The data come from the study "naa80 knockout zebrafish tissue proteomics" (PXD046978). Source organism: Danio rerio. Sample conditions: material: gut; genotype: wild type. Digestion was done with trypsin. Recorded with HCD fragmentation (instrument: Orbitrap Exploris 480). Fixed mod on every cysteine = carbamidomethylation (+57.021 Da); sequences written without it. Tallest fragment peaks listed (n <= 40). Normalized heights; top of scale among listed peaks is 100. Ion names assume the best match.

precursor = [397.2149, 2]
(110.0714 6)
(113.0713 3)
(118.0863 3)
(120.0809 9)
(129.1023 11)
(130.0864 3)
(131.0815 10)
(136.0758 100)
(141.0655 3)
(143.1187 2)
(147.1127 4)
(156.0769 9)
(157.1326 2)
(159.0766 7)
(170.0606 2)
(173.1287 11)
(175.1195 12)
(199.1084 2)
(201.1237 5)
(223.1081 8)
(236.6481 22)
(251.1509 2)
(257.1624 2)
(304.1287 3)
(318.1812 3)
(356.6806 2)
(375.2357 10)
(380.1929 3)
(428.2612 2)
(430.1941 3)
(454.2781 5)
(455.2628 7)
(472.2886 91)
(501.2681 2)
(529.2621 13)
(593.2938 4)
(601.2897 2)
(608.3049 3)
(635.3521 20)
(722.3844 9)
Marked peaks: 175.1195 -> y1; 375.2357 -> y3; 472.2886 -> y4; 236.6481 -> y4^2; 635.3521 -> y5; 318.1812 -> y5^2; 722.3844 -> y6; 159.0766 -> b2; 257.1624 -> y2-NH3; 454.2781 -> y4-H2O; 455.2628 -> y4-NH3; 141.0655 -> b2-H2O; 304.1287 -> b3-H2O; 131.0815 -> a2; 173.1287 -> int(TV-CO); 199.1084 -> int(PT); 201.1237 -> int(TV); 136.0758 -> immonium Y
Potential peptides:
1. ASYPTVR, high, 99%
Modifications: none
Formula: C35H56N10O11
Calculated mass: 792.4130 Da
Intensity explained: 77%
Cleavages seen: 5 of 6
Measured neutral mass: 792.415 Da